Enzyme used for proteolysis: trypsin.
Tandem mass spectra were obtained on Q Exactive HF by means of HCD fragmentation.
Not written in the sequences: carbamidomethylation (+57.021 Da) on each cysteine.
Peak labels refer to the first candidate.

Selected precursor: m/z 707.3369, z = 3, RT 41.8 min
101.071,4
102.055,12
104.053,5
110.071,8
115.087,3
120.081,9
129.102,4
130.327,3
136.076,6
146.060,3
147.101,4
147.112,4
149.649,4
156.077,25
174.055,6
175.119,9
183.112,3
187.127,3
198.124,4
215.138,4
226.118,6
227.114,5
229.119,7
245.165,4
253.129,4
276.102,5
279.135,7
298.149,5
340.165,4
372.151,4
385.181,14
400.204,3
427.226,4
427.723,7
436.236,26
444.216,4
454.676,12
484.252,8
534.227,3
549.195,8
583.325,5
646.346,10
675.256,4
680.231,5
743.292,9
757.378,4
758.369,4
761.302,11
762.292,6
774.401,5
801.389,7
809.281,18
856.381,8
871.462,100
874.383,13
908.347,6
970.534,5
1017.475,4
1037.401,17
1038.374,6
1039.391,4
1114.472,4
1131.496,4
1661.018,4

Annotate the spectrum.
101.07 -> Q immonium; 102.06 -> E immonium; 104.05 -> M immonium; 175.12 -> y1; 198.12 -> PQ-CO internal; 215.14 -> TL internal; 226.12 -> PQ internal; 229.12 -> EV internal; 276.10 -> b2; 427.23 -> y8-H2O^2+; 427.72 -> y8-NH3^2+; 436.24 -> y8^2+; 549.20 -> b5; 646.35 -> y6; 680.23 -> b6; 757.38 -> y7-NH3; 774.40 -> y7; 809.28 -> b7; 871.46 -> y8; 908.35 -> b8; 970.53 -> y9; 1037.40 -> b9

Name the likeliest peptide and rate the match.
M[Oxidation]QSGEMEVELVPQGTLAER [99%]

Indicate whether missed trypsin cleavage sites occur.
The peptide contains none.

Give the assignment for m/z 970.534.
The peak at m/z 970.534 belongs to y9, i.e. the last 9 residues (VPQGTLAER), charge 1+.

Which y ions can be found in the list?
y1, y6, y7, y8 and y9.